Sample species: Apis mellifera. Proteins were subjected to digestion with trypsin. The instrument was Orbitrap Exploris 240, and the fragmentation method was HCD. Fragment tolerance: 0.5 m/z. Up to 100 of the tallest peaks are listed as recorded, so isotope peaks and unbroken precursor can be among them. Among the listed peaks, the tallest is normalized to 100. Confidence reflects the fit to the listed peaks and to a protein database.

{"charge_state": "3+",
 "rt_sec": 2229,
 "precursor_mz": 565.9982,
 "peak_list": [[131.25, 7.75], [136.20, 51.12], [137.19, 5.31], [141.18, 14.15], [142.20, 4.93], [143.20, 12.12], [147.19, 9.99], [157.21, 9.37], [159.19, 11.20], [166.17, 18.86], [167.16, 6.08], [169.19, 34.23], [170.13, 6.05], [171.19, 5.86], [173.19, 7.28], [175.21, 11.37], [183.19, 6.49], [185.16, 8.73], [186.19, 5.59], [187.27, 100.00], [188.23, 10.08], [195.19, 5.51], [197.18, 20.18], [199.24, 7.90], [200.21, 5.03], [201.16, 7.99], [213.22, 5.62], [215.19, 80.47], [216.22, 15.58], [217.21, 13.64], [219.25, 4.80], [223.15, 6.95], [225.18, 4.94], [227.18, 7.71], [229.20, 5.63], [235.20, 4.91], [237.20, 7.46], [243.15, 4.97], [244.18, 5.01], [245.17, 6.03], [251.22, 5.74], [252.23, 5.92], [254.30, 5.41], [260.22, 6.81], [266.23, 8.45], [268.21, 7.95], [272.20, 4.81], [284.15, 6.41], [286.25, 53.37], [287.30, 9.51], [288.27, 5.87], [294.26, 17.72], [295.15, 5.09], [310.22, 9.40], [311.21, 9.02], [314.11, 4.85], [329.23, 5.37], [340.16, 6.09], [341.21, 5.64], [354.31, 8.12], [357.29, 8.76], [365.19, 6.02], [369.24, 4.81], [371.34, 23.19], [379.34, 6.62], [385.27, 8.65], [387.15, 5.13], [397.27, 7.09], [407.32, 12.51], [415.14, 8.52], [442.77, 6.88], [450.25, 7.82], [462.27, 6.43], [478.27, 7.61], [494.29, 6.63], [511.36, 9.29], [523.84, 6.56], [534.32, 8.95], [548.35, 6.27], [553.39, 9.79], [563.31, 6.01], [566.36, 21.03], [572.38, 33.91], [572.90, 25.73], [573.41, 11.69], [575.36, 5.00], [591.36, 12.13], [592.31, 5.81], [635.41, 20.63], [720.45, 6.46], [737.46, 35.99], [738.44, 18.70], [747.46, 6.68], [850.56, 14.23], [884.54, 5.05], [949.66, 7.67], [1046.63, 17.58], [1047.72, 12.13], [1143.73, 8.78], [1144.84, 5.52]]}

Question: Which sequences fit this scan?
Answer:
  TLAVPAPPVLPENHLK (confidence 99%)

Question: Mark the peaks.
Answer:
147.19	y1
187.27	a2
197.18	b2-H2O
199.24	y3^2+
215.19	b2
260.22	y2
268.21	b3-H2O
286.25	b3
357.29	a4
379.34	y3-H2O
385.27	b4
397.27	y3
494.29	y4-NH3
511.36	y4
523.84	y9^2+
553.39	b6
572.38	y10^2+
720.45	y6-NH3
737.46	y6
738.44	y6 isotope
747.46	b8
850.56	y7
949.66	y8
1046.63	y9
1047.72	y9 isotope
1143.73	y10
1144.84	y10 isotope

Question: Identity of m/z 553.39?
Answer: Peak m/z 553.39 -> b6: the first 6 residues (TLAVPA), charge 1+.

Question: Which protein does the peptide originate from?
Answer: Transferrin (Tsf1, Q86PH6), residues 352 to 367.

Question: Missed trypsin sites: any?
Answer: None.

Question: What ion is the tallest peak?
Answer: You are looking at a2 at m/z 187.27, which corresponds to the first 2 residues (TL), charge 1+, minus CO.